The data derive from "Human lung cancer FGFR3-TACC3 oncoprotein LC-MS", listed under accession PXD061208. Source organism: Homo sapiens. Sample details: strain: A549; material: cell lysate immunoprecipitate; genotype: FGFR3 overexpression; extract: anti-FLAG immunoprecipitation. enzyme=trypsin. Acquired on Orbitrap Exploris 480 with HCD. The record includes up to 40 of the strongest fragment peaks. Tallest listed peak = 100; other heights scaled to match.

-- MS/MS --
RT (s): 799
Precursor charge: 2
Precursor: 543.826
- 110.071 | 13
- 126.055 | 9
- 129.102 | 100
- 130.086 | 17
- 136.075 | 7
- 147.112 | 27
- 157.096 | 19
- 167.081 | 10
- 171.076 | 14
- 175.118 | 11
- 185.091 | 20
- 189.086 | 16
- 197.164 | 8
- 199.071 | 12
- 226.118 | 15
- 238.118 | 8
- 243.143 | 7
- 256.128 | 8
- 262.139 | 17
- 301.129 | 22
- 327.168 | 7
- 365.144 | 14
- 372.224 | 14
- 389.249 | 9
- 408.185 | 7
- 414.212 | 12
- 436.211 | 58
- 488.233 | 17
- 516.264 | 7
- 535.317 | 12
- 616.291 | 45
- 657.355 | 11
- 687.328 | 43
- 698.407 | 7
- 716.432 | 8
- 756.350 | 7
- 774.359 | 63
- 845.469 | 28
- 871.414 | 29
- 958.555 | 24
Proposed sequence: KLEEVVNKK
Conf.: 99%
Modified residues: none
Formula: C48H87N13O15
Intensity explained: 32%
Backbone bonds with an ion: 5 of 8
Protein match: Zinc finger CCCH domain-containing protein 15 (ZC3H15, Q8WU90)
Location: 157-165
Protein's organism: Homo sapiens
Neutral mass: 1085.637 Da
Fragment assignments: y1 147.112, y3 389.249, y6 716.432, y7 845.469, y8 958.555, b6 698.407, y1-H2O 129.102, y1-NH3 130.086, y3-NH3 372.224, precursor-NH3^2 535.317
Probably co-isolated: ESPSAAGPEDK, 2+, precursor 544.25. Ions: y2 262.139, y4 488.233, y6 616.291, y7 687.328, y8 774.359, y9 871.414